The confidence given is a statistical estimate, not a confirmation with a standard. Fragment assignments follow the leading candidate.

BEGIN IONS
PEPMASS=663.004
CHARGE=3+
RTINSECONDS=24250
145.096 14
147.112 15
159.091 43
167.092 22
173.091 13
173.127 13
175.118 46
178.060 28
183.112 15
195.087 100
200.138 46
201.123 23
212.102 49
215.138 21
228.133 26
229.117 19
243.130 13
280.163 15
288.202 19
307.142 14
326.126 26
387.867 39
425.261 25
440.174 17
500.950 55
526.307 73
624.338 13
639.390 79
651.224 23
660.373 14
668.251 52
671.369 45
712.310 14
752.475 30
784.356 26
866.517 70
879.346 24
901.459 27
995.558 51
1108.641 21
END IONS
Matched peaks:
a(2): 167.09
y(1): 175.12
b(2): 195.09
internal NL-CO: 200.14
internal NP: 212.10
internal LT: 215.14
internal NL: 228.13
internal LE: 243.13
y(2): 288.20
b(3): 326.13
y(3): 425.26
b(4): 440.17
y(4): 526.31
y(5): 639.39
b(6)-NH3: 651.22
y(11) 2+: 660.37
b(6): 668.25
y(6): 752.48
y(7): 866.52
b(8): 879.35
y(8): 995.56
y(9): 1108.64
What it could be:
* GHMNNNPNLENLLTHIR | 99%
Chemical formula: C83H135N29O26S
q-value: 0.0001
Protein: 60S acidic ribosomal protein P0 (TRIADDRAFT_63360, B3S429)
Location: 67-83
Measured neutral mass: 1985.990 Da
Stretches of unproven order: G1-H2, P7-N8

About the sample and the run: Species sampled: Trichoplax sp. H2. Experimental condition: material: whole animals. The digesting enzyme was trypsin. Run on Q Exactive, fragmented with HCD.